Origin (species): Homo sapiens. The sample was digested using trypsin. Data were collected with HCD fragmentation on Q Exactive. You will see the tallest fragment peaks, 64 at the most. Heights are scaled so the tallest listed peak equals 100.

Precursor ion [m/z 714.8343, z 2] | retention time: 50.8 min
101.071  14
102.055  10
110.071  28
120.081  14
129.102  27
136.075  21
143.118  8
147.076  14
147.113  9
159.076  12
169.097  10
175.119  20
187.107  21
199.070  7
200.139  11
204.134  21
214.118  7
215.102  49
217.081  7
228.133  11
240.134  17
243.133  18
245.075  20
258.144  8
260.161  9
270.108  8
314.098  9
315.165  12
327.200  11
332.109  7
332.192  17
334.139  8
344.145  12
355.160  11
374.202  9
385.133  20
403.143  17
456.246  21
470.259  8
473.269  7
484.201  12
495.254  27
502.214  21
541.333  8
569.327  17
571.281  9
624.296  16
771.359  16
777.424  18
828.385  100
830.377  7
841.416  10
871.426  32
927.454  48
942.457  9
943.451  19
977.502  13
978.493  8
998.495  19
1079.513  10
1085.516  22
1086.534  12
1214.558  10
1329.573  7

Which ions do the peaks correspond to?
147.113 y(1)
204.134 y(2)
332.192 y(3)
495.254 y(4)
624.296 y(5)
771.359 y(6)
828.385 y(7)
927.454 y(8)
998.495 y(9)
1085.516 y(10)
1214.558 y(11)
215.102 b(2)
344.145 b(3)
502.214 b(5)
129.102 y(1)-18
315.165 y(3)-17
484.201 b(5)-18
187.107 a(2)
159.076 SA internal
199.070 Q(+0.98)S-18 internal
217.081 Q(+0.98)S internal
228.133 AVG internal
240.134 SAV-18 internal
245.075 DQ(+0.98) internal
258.144 SAV internal
314.098 DQ(+0.98)S-18 internal
332.109 DQ(+0.98)S internal
334.139 GFE internal
403.143 DQ(+0.98)SA internal
101.071 imm. Q
102.055 imm. E
120.081 imm. F
136.075 imm. Y

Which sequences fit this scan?
VDQ(+0.98)SAVGFEYQGK - 0.99

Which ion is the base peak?
m/z 828.385 is y(7): the last 7 residues (GFEYQGK), charge 1+.

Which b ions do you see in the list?
b2, b3 and b5.

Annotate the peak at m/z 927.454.
The identity of the m/z 927.454 peak is y(8): the last 8 residues (VGFEYQGK), charge 1+.